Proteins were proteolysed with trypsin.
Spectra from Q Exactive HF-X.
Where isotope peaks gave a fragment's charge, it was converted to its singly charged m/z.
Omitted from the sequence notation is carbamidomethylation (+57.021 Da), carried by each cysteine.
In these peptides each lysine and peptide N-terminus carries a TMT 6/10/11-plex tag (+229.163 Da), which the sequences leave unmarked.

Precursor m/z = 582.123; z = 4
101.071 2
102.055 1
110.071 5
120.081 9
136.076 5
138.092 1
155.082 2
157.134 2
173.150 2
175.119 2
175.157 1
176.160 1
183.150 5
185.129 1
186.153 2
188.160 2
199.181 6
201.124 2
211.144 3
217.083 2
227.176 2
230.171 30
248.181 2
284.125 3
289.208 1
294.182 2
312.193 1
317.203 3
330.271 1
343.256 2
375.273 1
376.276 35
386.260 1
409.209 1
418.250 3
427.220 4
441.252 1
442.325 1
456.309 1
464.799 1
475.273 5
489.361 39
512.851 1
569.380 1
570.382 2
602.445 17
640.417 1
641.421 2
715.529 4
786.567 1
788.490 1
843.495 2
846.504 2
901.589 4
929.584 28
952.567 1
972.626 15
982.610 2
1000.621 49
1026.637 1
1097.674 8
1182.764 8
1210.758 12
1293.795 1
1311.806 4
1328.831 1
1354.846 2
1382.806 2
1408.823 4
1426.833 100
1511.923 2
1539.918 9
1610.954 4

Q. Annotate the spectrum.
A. 376.28 (y1+), 489.36 (y2+), 602.45 (y3+), 715.53 (y4+), 786.57 (y5+), 317.20 (b1+), 418.25 (b2+), 475.27 (b3+), 929.58 (b5+), 1000.62 (b6+), 1097.67 (b7+), 1210.76 (b8+), 1311.81 (b9+), 1426.83 (b10+), 1539.92 (b11+), 1610.95 (b12+), 982.61 (b6-H2O+), 1293.80 (b9-H2O+), 1408.82 (b10-H2O+), 289.21 (a1+), 901.59 (a5+), 972.63 (a6+), 1182.76 (a8+), 1511.92 (a11+), 155.08 (internal-GP), 157.13 (internal-IA-CO), 183.15 (internal-PI-CO), 185.13 (internal-IA), 199.18 (internal-II-CO), 211.14 (internal-PI), 217.08 (internal-TD), 227.18 (internal-II), 294.18 (internal-PIT-H2O), 312.19 (internal-PIT), 427.22 (internal-PITD), 230.17 (intact tag)

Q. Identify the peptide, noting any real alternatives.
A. STGPKAPITDIAIIIK
ID confidence: 99%

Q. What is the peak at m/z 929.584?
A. The peak at m/z 929.584 is the ion b5+, which here means the first 5 residues (STGPK), charge 1+.